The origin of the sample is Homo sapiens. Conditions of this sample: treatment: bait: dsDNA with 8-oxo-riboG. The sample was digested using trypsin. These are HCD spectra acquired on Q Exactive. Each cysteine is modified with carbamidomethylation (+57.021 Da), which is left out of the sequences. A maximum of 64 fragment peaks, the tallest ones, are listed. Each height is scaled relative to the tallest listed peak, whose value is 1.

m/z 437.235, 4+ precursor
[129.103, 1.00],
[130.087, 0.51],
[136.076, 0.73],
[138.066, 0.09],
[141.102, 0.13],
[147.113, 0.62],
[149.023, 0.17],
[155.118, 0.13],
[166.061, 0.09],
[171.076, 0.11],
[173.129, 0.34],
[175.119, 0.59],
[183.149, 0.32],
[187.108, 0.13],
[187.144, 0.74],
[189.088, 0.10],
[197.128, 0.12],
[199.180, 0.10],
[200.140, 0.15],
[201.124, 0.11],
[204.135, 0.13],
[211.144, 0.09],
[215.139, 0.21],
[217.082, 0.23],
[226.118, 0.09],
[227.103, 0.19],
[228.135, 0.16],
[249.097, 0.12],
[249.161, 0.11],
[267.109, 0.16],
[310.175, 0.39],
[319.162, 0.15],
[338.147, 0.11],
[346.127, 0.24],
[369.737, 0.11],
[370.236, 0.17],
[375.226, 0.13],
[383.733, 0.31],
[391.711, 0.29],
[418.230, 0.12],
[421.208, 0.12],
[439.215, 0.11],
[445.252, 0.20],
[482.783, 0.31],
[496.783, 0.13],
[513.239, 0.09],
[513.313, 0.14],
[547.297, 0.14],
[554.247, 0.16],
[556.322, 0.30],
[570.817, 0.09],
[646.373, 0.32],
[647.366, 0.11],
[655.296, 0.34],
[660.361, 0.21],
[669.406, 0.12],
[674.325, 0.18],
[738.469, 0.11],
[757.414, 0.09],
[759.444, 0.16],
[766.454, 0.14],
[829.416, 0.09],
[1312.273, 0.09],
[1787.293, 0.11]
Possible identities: {"RSPSKPLPEVTDEYK": "almost certain, 99%"}
Formula: C77H124N20O26; Intensity explained: 38%; Bonds covered: 8 of 14; Protein match: Lupus La protein (SSB, P05455); Organism: Homo sapiens; Order taken from the database: R1-K5, P6-L7, P8-E9
Fragment matches: 129.103 -> y1-18 | 130.087 -> y1-17 | 136.076 -> immonium Y | 147.113 -> y1 | 310.175 -> y2 | 346.127 -> int(TDE) | 375.226 -> b7-17^2 | 383.733 -> b7^2 | 421.208 -> y3-18 | 439.215 -> y3 | 496.783 -> b9^2 | 554.247 -> y4 | 556.322 -> b5 | 655.296 -> y5 | 766.454 -> b7